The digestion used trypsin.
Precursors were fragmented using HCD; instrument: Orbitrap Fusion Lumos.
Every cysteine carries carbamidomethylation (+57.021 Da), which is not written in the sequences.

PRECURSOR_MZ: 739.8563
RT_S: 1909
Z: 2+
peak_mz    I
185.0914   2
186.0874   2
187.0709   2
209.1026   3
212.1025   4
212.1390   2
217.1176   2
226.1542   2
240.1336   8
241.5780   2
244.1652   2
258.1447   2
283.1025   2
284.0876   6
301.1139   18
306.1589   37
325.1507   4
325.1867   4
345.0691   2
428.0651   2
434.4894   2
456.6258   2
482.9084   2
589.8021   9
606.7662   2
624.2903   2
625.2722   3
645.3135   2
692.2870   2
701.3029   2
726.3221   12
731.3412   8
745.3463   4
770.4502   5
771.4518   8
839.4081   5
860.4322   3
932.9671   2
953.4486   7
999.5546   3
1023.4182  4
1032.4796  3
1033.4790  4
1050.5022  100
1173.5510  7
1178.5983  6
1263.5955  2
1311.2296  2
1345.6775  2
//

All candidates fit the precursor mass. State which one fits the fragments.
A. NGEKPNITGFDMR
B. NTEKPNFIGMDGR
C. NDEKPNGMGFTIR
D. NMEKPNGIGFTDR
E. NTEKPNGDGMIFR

Option A. Per candidate, the matched b and y ions number 10 for A, 2 for B, 0 for C, 0 for D and 1 for E.

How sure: near certain
Annotated peaks: 1050.5022 y9 | 306.1589 y2 | 301.1139 b3 | 726.3221 y6 | 589.8021 y10^2+ | 731.3412 parent-NH3^2+ | 240.1336 int. EK-H2O | 953.4486 y8 | 1173.5510 b11 | 1178.5983 y10 | 284.0876 b3-NH3 | 839.4081 y7 | 1033.4790 y9-NH3 | 212.1025 int. PN | 325.1867 int. PNI | 625.2722 y5 | 283.1025 b3-H2O | 226.1542 int. KP | 645.3135 y11-H2O^2+ | 258.1447 int. EK | 187.0709 int. GE